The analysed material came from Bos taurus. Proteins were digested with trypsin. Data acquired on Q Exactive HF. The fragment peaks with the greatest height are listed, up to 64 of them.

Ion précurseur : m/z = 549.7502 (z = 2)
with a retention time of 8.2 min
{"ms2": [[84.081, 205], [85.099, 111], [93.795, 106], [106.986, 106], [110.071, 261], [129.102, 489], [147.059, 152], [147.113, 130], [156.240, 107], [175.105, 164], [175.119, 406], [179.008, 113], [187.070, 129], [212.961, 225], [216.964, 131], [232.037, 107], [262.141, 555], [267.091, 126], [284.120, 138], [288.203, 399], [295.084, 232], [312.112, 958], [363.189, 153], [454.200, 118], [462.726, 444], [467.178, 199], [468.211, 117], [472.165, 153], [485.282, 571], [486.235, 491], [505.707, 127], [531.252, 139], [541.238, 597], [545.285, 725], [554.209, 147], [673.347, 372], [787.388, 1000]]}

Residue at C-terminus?
Arginine, R.

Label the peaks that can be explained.
110.071 -> imm(H), 147.059 -> a1, 175.119 -> y1, 284.120 -> a2, 312.112 -> b2, 462.726 -> y7++, 541.238 -> p-NH3++, 545.285 -> y4, 554.209 -> b4, 673.347 -> y5, 787.388 -> y6

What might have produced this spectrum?
- C[Propionamide]HNQPC[Propionamide]VR (very strong)